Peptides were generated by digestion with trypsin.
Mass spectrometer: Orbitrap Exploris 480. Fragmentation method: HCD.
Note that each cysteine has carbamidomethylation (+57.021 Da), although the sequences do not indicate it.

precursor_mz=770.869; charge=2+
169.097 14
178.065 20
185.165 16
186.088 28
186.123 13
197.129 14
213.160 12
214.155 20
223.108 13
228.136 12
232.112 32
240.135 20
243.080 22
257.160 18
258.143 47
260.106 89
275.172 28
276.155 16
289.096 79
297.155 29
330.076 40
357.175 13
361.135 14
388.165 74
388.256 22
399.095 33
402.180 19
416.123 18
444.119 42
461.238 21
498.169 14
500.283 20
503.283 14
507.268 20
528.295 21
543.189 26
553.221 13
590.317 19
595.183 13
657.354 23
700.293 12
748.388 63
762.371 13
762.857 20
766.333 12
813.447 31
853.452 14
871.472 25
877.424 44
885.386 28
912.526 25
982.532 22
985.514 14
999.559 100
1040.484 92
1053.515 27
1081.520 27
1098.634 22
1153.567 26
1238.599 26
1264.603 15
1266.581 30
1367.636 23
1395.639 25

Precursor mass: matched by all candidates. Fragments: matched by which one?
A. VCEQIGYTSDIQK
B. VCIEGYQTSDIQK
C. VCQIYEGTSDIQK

Choice C, VCQIYEGTSDIQK. Match counts for b and y ions: 6 for A, 6 for B and 11 for C.

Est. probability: 99%
Assigned peaks:
232.112,a2+
257.160,y2-H2O+
258.143,y2-NH3+
260.106,b2+
275.172,y2+
357.175,DIQ internal
361.135,GTSD internal
388.165,b3+
388.256,y3+
402.180,CQI internal
503.283,y4+
590.317,y5+
748.388,y7+
762.371,parent-NH3++
877.424,y8+
1040.484,y9+
1153.567,y10+
1264.603,y11-NH3+
1266.581,b11+